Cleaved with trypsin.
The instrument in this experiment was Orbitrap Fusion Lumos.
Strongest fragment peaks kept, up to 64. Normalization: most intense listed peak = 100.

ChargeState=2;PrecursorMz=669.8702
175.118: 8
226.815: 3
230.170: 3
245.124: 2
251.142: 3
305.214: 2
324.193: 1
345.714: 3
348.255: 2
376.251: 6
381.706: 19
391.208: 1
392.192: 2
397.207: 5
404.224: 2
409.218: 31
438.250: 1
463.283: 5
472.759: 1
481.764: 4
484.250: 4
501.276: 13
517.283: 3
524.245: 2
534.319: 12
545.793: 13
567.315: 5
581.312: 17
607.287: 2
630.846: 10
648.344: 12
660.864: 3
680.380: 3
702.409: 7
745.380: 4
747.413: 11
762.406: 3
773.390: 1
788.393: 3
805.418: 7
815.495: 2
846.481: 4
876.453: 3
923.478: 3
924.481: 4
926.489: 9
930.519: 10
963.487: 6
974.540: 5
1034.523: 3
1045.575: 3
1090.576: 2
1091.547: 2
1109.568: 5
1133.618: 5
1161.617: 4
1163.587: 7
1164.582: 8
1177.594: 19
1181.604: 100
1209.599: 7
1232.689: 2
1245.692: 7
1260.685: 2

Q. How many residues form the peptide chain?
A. Residue count: 10.

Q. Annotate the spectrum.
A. {"y1": 175.12, "y3": 409.22, "y4": 524.25, "y7": 805.42, "y8": 876.45, "y9": 963.49, "b1": 376.25, "b2": 463.28, "b3": 534.32, "b5": 702.41, "b6": 815.50, "b7": 930.52, "y2-NH3": 245.12, "y3-H2O": 391.21, "y3-NH3": 392.19, "y7-NH3": 788.39, "a1": 348.26, "p-H2O++": 660.86, "int. PALD": 397.21, "tag ion": 305.21}

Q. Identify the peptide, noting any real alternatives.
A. (+304.21)-ASAPALDFSR
Certainty: almost certain

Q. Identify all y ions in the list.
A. y1, y3, y4, y7, y8 and y9.